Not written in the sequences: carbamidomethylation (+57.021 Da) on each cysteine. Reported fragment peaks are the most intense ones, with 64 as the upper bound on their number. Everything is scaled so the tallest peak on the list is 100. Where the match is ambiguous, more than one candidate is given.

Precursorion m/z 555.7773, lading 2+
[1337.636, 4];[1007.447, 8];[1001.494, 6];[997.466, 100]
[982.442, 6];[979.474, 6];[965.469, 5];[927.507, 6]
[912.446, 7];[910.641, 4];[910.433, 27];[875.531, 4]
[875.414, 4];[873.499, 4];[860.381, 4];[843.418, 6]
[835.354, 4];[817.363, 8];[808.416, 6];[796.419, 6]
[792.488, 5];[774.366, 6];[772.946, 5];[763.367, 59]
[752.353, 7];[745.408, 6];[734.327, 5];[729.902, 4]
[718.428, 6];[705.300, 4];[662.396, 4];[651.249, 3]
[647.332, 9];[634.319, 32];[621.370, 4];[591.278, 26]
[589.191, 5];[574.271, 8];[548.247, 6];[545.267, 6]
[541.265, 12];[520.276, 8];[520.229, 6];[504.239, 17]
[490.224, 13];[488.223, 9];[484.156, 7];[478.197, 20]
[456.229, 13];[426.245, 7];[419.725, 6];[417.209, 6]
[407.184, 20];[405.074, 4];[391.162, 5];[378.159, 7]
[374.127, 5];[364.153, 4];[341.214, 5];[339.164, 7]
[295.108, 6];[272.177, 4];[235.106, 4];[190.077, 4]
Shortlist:
1. LSFENIMEK - 99%
Formula: C49H79N11O16S; Precursor mass error: -2.4 ppm; Intensity explained: 44%; Backbone bonds with an ion: 5 of 8; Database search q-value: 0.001; Species: Mus musculus; Measured neutral mass: 1109.540 Da; Order taken from the database: I6-K9
Interpreted peaks: 997.466 y8; 763.367 y6; 634.319 y5; 910.433 y7; 591.278 b5; 490.224 y8-H2O++; 520.276 y4; 391.162 internal FEN; 235.106 internal SF; 364.153 internal SFE

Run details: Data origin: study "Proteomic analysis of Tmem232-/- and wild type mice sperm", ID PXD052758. Origin (species): Mus musculus. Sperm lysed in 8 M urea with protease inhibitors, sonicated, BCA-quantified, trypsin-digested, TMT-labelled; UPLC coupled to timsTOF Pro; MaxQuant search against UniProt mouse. Recorded for this sample: material: sperm from caudal epididymis; time: 8 weeks old; multiplexed genotypes: Tmem232 knockout and wild type. Enzymatic digestion was performed using trypsin. Run on timsTOF Pro. Note that fragments of known charge are reported as if singly charged.